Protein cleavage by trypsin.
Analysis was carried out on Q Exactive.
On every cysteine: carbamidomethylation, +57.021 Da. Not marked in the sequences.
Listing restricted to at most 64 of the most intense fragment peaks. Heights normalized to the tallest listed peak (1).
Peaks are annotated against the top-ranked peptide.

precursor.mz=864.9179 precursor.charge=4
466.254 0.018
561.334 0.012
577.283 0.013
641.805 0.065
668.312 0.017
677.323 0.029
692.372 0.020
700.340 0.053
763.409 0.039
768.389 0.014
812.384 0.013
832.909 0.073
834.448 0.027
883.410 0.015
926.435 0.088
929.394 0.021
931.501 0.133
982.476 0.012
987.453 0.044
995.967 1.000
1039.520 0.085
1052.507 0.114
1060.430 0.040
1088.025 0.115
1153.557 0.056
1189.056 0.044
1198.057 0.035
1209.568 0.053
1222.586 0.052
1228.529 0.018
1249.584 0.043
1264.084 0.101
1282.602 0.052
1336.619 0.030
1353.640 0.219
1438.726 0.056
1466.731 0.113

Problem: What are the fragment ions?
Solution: 561.334 y5 | 692.372 y6 +M | 763.409 y7 +A | 834.448 y8 +A | 931.501 y9 +P | 466.254 y9++ | 768.389 y14++ | 832.909 y15++ +E | 995.967 y18++ +PND | 1052.507 y19++ +I | 1088.025 y20++ +A | 1209.568 y22++ +NE | 700.340 b5 | 926.435 b7 +PE | 1039.520 b8 +L | 1153.557 b9 +N | 577.283 b9++ | 1282.602 b10 +E | 641.805 b10++ | 1353.640 b11 +A | 677.323 b11++ | 1466.731 b12 +I | 1198.057 b20++ | 987.453 y18-NH3++ | 1336.619 b11-NH3 | 668.312 b11-H2O++ | 1189.056 b20-H2O++ | 1438.726 a12

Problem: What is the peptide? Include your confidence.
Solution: LDRWEPELNEAIPNDERDTTMPAAMATTLR - 0.99

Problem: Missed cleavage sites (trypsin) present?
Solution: 2, after R3 and R17.